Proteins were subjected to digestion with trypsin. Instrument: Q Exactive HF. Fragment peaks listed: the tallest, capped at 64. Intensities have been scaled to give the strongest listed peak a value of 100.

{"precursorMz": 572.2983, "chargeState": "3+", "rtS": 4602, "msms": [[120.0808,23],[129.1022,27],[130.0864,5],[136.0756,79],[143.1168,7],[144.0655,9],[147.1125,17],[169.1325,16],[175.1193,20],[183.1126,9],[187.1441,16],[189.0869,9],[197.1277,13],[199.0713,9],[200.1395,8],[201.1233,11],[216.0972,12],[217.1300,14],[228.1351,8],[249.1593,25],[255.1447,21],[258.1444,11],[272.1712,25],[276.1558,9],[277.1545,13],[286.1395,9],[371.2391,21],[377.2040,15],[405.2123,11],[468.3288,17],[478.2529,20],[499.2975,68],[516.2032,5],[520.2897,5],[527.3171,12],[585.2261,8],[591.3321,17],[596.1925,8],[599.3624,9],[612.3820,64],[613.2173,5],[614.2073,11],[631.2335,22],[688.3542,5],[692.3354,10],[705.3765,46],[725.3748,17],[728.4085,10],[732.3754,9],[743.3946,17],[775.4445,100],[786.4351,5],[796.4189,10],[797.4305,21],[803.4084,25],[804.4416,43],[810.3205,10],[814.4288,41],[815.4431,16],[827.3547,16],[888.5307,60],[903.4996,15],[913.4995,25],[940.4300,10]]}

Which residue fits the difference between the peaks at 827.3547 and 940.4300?
Difference 113.0753, in line with leucine or isoleucine (L/I) (residue mass 113.0841).

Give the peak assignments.
y1 +R = 175.12, y2 +P = 272.17, y3 +V = 371.24, y4 +Q = 499.30, y5 +I = 612.38, y6 +Y = 775.44, y7 +L = 888.53, b2 +TN = 216.10, b5 +ENG = 516.20, b6 +D = 631.23, b8 +PV = 827.35, b9 +L = 940.43, y2-NH3 = 255.14, y10-H2O 2+ = 591.33, b2-NH3 = 199.07, b6-H2O = 613.22, b6-NH3 = 614.21, b8-NH3 = 810.32, internal-PV-CO = 169.13, internal-PV = 197.13, internal-QV-CO = 200.14, internal-QV = 228.14, internal-LY-CO = 249.16, internal-LY = 277.15, internal-YIQ = 405.21, Imm-Y = 136.08

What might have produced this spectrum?
TNENGDPVLYIQVPR (prob. 0.99)
Likely co-fragmented peptide: KLDGIESAVVNLTTEK, 3+, precursor 572.98. Ions: y1 = 147.11, y2 = 276.16, y3 = 377.20, y4 = 478.25, b5 = 527.32, y6 = 705.38, b7 = 743.39, y7 = 804.44, b8 = 814.43, b9 = 913.50